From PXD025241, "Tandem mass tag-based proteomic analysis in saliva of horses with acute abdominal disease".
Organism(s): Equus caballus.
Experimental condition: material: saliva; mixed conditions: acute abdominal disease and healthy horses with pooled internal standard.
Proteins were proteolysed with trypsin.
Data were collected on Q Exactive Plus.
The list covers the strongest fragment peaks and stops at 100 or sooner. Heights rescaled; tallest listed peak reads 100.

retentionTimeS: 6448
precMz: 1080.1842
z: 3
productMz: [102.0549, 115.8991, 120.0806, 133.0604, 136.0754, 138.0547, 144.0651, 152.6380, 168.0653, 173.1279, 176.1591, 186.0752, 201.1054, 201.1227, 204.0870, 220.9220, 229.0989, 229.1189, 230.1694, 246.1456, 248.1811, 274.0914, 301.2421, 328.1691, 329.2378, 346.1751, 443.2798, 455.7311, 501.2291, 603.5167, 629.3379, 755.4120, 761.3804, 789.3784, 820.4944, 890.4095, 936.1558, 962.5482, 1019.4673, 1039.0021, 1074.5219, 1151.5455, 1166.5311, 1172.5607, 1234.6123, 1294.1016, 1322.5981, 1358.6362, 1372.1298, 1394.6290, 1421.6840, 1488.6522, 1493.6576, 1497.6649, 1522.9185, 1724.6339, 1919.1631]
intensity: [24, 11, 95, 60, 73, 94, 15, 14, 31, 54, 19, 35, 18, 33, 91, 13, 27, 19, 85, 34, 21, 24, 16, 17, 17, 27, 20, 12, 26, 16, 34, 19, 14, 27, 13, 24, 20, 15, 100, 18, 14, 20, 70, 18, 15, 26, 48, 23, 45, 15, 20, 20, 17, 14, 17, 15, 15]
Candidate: [+229.1629]-VNGEC[+57.0215]TEFPMVFDK[+229.1629]TEEDGVYSLN
Reliability: very high
Competing matches: none
PTMs: a TMT 6/10/11-plex tag on the N-terminus, carbamidomethylation on C5 and a TMT 6/10/11-plex tag on K14
Chemical formula: C136[13C]8H218N30[15N]2O48S2
Theoretical neutral mass: 3237.5252 Da
Mass error: +1.7 ppm
Bonds covered: 13 of 23
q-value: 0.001
Neutral mass: 3237.531 Da
Interpreted peaks:
* 102.05 = Imm-E
* 120.08 = Imm-F
* 133.06 = y1
* 136.08 = Imm-Y
* 173.13 = internal SL-28
* 201.11 = internal PM-28
* 201.12 = internal SL
* 229.10 = internal PM
* 229.12 = y2-17
* 230.17 = intact tag
* 246.15 = y2
* 301.24 = a1
* 328.17 = internal PMV
* 329.24 = b1
* 443.28 = b2
* 629.34 = b4
* 761.38 = a5
* 789.38 = b5
* 890.41 = b6
* 1019.47 = b7
* 1074.52 = parent-17^3
* 1166.53 = b8
* 1294.10 = b18^2
* 1322.60 = b19^2
* 1372.13 = b20^2
* 1394.63 = b10